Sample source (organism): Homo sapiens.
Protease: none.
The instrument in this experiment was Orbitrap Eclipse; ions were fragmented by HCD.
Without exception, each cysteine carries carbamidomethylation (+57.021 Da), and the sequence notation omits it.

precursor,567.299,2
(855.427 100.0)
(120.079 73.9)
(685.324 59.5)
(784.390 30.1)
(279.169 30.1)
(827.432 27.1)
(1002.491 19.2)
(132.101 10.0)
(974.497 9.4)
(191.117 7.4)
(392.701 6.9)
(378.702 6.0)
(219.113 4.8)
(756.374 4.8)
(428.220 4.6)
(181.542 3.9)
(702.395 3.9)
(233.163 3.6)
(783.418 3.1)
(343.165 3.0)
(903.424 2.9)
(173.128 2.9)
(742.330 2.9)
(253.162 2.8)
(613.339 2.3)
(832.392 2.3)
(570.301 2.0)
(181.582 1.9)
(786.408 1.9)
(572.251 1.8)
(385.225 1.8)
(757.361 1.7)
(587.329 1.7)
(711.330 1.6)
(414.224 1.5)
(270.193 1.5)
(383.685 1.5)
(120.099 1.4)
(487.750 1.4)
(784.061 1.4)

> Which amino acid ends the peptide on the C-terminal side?
Leucine or isoleucine [L/I].

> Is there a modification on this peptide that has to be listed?
None.

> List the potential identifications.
{"LRDGAGDVAFI": "99%"}

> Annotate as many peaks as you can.
imm F = 120.08 | y1+ = 132.10 | int. AF-CO = 191.12 | int. AF = 219.11 | b2-NH3+ = 253.16 | b2+ = 270.19 | y2+ = 279.17 | b7++ = 343.17 | b3+ = 385.23 | b8++ = 392.70 | b9++ = 428.22 | b6+ = 570.30 | b7+ = 685.32 | b8+ = 784.39 | a9+ = 827.43 | b9+ = 855.43 | a10+ = 974.50 | b10+ = 1002.49

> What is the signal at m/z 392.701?
Assignment for m/z 392.701: b8++, i.e. the first 8 residues (LRDGAGDV), charge 2+.